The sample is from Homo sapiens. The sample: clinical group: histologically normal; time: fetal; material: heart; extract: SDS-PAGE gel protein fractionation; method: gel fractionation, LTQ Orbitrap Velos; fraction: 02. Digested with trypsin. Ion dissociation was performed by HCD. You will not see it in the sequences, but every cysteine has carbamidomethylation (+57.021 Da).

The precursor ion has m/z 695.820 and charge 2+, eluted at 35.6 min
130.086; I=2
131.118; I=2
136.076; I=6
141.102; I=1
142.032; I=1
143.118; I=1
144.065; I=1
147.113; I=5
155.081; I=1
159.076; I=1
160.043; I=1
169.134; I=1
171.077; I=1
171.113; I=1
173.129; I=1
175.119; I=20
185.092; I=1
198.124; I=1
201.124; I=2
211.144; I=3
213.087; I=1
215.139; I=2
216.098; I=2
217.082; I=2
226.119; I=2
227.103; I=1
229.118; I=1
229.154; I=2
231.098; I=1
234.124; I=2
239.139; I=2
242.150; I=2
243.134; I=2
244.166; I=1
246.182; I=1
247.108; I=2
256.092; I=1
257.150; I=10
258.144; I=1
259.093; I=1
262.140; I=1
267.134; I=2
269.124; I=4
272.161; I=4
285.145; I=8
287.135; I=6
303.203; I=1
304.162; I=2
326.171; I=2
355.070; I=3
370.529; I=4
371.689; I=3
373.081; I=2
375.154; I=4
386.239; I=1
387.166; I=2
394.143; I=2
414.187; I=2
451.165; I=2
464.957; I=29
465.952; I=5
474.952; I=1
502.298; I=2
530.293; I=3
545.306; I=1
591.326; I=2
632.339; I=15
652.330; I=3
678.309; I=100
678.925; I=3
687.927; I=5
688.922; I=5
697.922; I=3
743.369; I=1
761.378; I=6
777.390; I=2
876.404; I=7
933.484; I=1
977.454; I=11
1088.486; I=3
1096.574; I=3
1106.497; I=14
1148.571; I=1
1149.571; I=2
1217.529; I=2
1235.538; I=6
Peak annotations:
175.119 y1
304.162 y2
545.306 y4
632.339 y5
761.378 y6
876.404 y7
977.454 y8
1106.497 y9
1235.538 y10
285.145 b2
414.187 b3
287.135 y2-NH3
743.369 y6-H2O
1088.486 y9-H2O
1217.529 y10-H2O
267.134 b2-H2O
257.150 a2
Proposed peptide: [Acetyl]-LEETDESQLER
Posterior probability: 99%
Calculated monoisotopic mass: 1389.6260 Da | Bonds covered: 9 of 10 | Source protein: Titin (TTN, Q8WZ42) | Location: 1443-1453 | Taxon: Homo sapiens | Neutral mass: 1389.625 Da